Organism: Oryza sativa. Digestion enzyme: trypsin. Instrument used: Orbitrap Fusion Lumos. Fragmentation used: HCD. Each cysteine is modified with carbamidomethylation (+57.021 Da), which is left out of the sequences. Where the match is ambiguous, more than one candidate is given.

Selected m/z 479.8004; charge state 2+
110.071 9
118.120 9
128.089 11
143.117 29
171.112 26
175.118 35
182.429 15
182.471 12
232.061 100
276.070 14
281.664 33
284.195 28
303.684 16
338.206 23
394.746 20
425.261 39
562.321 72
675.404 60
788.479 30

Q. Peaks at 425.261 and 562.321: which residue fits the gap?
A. The gap comes to 137.060. The residue that fits is histidine (H), residue mass 137.059.

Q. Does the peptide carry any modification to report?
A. No.

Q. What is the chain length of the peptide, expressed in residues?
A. Peptide length = 8 residues.

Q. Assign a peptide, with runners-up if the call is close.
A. GLLLHIHR
Chance of being right: 0.98
Alternative assignments: none close

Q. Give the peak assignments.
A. 110.071 [H immonium], 143.117 [a2], 171.112 [b2], 175.118 [y1], 281.664 [y4++], 284.195 [b3], 338.206 [y5++], 394.746 [y6++], 425.261 [y3], 562.321 [y4], 675.404 [y5], 788.479 [y6]

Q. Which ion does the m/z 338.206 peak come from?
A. The peak at m/z 338.206 is y5++: the last 5 residues (LHIHR), charge 2+.

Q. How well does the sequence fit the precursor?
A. Theoretical m/z 479.8009; mass error -1.0 ppm.